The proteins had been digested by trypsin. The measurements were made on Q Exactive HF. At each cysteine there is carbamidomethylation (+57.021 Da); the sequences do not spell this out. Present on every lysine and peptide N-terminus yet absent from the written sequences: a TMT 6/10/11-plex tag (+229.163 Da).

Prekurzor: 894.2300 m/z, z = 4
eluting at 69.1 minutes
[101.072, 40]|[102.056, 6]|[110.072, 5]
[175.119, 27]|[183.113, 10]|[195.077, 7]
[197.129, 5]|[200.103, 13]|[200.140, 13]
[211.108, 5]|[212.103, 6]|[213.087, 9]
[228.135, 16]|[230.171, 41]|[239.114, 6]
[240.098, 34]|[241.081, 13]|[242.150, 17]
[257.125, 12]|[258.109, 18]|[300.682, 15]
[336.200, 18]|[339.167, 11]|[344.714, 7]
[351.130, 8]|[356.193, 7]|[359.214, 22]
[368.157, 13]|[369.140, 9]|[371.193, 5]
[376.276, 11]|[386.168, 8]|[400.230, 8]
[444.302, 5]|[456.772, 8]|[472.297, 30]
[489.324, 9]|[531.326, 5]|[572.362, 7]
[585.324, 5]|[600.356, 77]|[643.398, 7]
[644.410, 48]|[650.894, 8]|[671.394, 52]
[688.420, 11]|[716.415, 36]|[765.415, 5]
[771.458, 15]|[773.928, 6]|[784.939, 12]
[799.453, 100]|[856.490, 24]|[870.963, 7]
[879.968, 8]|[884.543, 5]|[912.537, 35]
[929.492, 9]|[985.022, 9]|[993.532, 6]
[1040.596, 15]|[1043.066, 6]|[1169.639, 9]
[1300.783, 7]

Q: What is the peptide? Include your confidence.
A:
* ELQAQLQEQQVQVEM[Oxidation]DMSKPDLTAALR | 98%

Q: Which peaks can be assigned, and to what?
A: 101.072 -> immonium Q, 102.056 -> immonium E, 175.119 -> y1, 200.103 -> internal QA, 200.140 -> internal QV-CO, 213.087 -> internal PD, 228.135 -> internal QV, 230.171 -> tag ion, 240.098 -> internal QE-H2O, 242.150 -> internal LQ, 257.125 -> internal QQ, 258.109 -> internal QE, 356.193 -> internal QQV, 359.214 -> b1, 368.157 -> internal QEQ-H2O, 371.193 -> internal LQE, 386.168 -> internal QEQ, 444.302 -> a2, 472.297 -> b2, 531.326 -> y5, 572.362 -> a3, 600.356 -> b3, 643.398 -> a4, 644.410 -> y6, 650.894 -> y10(2+), 671.394 -> b4, 716.415 -> y11(2+), 765.415 -> y12-NH3(2+), 771.458 -> a5, 773.928 -> y12(2+), 799.453 -> b5, 856.490 -> y8, 884.543 -> a6, 912.537 -> b6, 1040.596 -> b7, 1169.639 -> b8, 1300.783 -> y10

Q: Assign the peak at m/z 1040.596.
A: m/z 1040.596 is assigned as b7, that is, the first 7 residues (ELQAQLQ), charge 1+.

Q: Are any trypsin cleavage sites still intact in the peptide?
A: No missed sites.

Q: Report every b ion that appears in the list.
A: b1, b2, b3, b4, b5, b6, b7 and b8.

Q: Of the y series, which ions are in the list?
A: y1, y5, y6, y8, y10, y11 and y12.